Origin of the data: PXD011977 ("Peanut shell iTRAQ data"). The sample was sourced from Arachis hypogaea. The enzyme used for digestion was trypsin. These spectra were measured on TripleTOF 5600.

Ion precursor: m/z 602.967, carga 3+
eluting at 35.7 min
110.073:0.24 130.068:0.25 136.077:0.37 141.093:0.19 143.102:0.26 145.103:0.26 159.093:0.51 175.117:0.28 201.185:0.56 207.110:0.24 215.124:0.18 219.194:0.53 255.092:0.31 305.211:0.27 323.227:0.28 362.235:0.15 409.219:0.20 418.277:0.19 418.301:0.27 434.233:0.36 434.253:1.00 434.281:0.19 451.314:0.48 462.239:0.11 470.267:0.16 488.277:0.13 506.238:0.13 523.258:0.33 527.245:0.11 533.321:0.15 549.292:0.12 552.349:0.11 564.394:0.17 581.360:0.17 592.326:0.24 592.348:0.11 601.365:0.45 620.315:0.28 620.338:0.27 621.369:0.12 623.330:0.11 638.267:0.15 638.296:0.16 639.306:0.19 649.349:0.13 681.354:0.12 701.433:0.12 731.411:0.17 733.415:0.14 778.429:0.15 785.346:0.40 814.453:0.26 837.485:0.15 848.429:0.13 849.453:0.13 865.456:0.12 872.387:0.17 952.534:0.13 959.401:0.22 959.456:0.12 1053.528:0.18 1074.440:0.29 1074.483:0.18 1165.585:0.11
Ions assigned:
* 434.25 = b1
* 159.09 = Imm-W
* 785.35 = y6
* 523.26 = y4
* 1074.44 = y9
* 175.12 = y1
* 305.21 = intact tag
* 620.34 = b2
* 959.40 = y8
* 409.22 = y3
* 872.39 = y7
* 638.30 = y5
* 733.42 = b3
* 506.24 = y4-NH3
* 848.43 = b4
* 592.35 = a2
Top hit: [iTRAQ8plex]-EWLDSSFDNFSR (near certain)
Matched intensity: 31% | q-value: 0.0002 | From protein: Uncharacterized protein (Ahy_B07g088960, A0A444YG39) | Position in protein: 970-981 | Order taken from the database: F10-S11